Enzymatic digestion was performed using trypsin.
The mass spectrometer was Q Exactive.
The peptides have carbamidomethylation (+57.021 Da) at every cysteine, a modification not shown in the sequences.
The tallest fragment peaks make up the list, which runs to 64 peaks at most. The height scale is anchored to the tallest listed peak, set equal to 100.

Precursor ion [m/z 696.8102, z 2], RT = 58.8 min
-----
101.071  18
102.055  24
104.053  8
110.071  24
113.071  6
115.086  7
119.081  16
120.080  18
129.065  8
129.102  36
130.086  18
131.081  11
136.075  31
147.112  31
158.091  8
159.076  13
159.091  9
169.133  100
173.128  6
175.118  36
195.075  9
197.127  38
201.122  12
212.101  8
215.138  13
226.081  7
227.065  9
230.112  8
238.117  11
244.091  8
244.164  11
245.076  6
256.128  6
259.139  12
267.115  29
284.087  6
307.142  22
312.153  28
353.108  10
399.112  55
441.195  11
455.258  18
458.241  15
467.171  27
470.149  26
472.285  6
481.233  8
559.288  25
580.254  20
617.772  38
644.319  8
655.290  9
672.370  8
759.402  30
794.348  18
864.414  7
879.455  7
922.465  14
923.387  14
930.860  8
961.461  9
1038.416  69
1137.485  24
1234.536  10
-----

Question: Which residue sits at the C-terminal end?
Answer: It is lysine (K).

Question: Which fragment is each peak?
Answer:
147.112: y1
307.142: y2
467.171: y3
580.254: y4
794.348: y6
923.387: y7
1038.416: y8
1137.485: y9
1234.536: y10
617.772: y10++
159.076: b2
256.128: b3
129.102: y1-H2O
130.086: y1-NH3
238.117: b3-H2O
131.081: a2
312.153: internal-PVD
441.195: internal-PVDE
655.290: internal-PVDEVD
102.055: Imm-E

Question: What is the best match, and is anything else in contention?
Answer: GTPVDEVDLCCK, probability 99%

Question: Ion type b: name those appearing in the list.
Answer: b2 and b3.

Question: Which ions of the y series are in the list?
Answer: y1, y2, y3, y4, y6, y7, y8, y9 and y10.

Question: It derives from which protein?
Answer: Phospholipase A2 (A0A671U7E5), residues 88 to 99; the same sequence is also encoded elsewhere (other genes: 10).